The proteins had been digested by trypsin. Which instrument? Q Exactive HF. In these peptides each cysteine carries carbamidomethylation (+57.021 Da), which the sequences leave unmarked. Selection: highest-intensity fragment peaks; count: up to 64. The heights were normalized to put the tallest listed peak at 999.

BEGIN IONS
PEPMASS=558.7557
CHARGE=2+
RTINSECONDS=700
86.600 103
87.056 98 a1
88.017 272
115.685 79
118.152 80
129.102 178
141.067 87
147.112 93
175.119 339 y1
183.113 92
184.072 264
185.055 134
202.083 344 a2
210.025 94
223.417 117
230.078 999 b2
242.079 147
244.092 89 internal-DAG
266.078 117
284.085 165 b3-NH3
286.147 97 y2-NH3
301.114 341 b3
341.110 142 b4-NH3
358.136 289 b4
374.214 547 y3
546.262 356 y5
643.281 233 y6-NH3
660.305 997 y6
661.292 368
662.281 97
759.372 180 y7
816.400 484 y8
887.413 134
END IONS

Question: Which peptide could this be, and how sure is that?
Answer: NDAGVNGDAQR (prob. 99%)

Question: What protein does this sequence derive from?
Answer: site-specific DNA-methyltransferase (adenine-specific) (hsdM, A0A0H2ZNQ8, Streptococcus pneumoniae), residues 16 to 26.

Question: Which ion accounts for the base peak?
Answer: m/z 230.078 is assigned as b2, that is, the first 2 residues (ND), charge 1+.

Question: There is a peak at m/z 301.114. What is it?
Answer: The annotation at m/z 301.114 is b3, which stands for the first 3 residues (NDA), charge 1+.